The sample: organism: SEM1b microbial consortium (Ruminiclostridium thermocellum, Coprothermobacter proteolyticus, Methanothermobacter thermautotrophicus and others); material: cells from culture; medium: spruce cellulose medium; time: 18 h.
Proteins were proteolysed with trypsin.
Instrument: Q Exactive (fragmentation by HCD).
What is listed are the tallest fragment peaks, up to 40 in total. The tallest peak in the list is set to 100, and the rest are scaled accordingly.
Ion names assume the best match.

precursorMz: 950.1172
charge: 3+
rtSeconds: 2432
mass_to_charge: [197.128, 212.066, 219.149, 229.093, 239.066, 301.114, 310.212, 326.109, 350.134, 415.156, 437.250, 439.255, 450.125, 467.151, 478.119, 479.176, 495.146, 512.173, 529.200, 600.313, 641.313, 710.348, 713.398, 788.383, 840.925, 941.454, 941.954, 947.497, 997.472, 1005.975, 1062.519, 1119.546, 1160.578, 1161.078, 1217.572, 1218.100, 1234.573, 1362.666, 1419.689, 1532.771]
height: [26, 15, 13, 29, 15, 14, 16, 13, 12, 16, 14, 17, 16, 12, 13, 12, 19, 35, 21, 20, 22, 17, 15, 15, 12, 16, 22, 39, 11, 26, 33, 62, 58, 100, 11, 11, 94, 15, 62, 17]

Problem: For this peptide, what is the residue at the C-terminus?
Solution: R, arginine.

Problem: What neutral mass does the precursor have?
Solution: Evaluating 3 × (m/z − 1.00728) gives 2847.330 Da.

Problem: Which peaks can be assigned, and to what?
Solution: 437.250 [y3], 600.313 [y4], 713.398 [y5], 947.497 [y7], 1062.519 [y8], 1119.546 [y9], 1234.573 [y10], 1362.666 [y11], 1419.689 [y12], 710.348 [y12²⁺], 1532.771 [y13], 941.454 [y16²⁺], 1005.975 [y17²⁺], 1160.578 [y20²⁺], 301.114 [b3], 415.156 [b4], 529.200 [b5], 512.173 [b5-NH3], 197.128 [internal-PV], 229.093 [internal-NN], 310.212 [internal-PVI], 350.134 [internal-SDF], 439.255 [internal-PVIE], 479.176 [internal-ESDF], 641.313 [internal-PVIESD], 941.954 [y16²⁺ iso1], 1161.078 [y20²⁺ iso1]

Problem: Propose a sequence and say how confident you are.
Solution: DANNNPVIESDFIGKN(deam)GDAYLYYVR (prob. 99%)

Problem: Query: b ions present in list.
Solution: b3, b4 and b5.

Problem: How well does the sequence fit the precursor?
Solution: The deviation from the calculated m/z of 950.1190 is -1.9 ppm.